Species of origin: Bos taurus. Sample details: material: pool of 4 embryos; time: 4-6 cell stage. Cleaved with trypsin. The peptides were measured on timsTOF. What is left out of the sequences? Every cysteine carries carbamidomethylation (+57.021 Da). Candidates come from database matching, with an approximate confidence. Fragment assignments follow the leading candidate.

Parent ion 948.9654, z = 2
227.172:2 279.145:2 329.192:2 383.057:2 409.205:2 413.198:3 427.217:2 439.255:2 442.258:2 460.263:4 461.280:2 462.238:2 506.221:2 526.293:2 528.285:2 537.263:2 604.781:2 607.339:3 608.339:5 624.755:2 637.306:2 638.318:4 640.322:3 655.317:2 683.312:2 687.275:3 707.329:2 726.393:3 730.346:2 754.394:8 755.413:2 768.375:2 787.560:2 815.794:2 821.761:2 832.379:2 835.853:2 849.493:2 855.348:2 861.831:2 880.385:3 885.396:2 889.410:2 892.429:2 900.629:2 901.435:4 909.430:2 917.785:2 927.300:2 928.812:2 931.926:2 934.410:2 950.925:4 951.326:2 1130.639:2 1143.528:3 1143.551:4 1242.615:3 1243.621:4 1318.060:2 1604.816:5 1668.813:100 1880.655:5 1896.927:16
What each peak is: 427.217 [internal PISE], 439.255 [b4], 442.258 [y4-H2O], 526.293 [b5], 607.339 [y5], 637.306 [b6-H2O], 655.317 [b6], 754.394 [b7], 901.435 [y7], 1143.528 [b10], 1143.551 [y9], 1242.615 [y10], 1243.621 [y10 isotope], 1604.816 [y14-CH4SO], 1668.813 [y14], 1896.927 [precursor]
Proposed peptide: DIPISEVNQM[+15.9949]FFLEAK
Probability: 0.99
Precursor error: -9.3 ppm
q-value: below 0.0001
Observed mass: 1895.916 Da
Residues whose order the peaks leave open: D1-I2, P3-I4, N8-Q9, F12-K16